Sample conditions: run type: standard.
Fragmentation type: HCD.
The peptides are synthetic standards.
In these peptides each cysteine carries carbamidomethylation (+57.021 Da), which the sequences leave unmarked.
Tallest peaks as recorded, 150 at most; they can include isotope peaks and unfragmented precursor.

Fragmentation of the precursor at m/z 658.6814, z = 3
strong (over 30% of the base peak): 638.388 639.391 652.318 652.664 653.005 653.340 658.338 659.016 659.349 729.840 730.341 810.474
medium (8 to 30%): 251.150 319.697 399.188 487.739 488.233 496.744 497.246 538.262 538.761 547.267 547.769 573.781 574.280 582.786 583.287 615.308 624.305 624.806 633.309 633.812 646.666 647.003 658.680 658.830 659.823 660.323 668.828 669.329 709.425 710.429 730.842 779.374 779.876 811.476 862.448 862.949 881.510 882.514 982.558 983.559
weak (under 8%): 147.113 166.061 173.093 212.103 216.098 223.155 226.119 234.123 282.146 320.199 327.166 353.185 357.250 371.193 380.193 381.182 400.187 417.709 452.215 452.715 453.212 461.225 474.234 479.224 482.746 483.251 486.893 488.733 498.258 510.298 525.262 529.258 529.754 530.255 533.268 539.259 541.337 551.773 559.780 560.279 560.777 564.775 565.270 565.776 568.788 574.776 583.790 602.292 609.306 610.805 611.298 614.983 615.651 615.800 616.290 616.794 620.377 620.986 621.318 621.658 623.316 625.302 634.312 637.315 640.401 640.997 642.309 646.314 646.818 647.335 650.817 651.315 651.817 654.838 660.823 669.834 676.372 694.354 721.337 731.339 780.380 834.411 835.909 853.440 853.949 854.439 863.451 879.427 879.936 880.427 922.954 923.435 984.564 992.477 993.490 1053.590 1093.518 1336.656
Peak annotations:
147.113,y1+
357.250,y3+
541.337,y5+
638.388,y6+
319.697,y6++
709.425,y7+
810.474,y8+
881.510,y9+
982.558,y10+
1053.590,y11+
862.448,y17++
620.986,y18+++
251.150,b2+
380.193,b3+
623.316,b5+
834.411,b7+
417.709,b7++
461.225,b8++
992.477,b9+
496.744,b9++
1093.518,b10+
547.267,b10++
582.786,b11++
633.309,b12++
1336.656,b13+
668.828,b13++
620.377,y6-H2O+
853.440,y17-H2O++
452.215,b8-H2O++
452.715,b8-NH3++
487.739,b9-H2O++
488.233,b9-NH3++
538.262,b10-H2O++
573.781,b11-H2O++
624.305,b12-H2O++
223.155,a2+
658.680,p+++
173.093,internal AT
212.103,internal PN
282.146,internal PPS
320.199,y6++ 13C
488.733,b9-NH3++ 13C
497.246,b9++ 13C
538.761,b10-H2O++ 13C
539.259,b10-H2O++ 13C2
547.769,b10++ 13C
574.280,b11-H2O++ 13C
583.287,b11++ 13C
583.790,b11++ 13C2
621.318,y18+++ 13C
621.658,y18+++ 13C2
624.806,b12-H2O++ 13C
625.302,b12-H2O++ 13C2
633.812,b12++ 13C
634.312,b12++ 13C2
639.391,y6+ 13C
659.016,p+++ 13C
659.349,p+++ 13C2
669.329,b13++ 13C
669.834,b13++ 13C2
710.429,y7+ 13C
811.476,y8+ 13C
853.949,y17-H2O++ 13C
862.949,y17++ 13C
863.451,y17++ 13C2
882.514,y9+ 13C
983.559,y10+ 13C
984.564,y10+ 13C2
Best hit: IHEKDPNSATATAPPSPLK, 99%
Calculated monoisotopic mass: 1973.0218 Da | Explained intensity: 55% | Cleavages seen: 14 of 18 | Neutral mass: 1973.022 Da | Order not fixed by the main ion series: K4-D5, P6-N7, P15-S16, P17-L18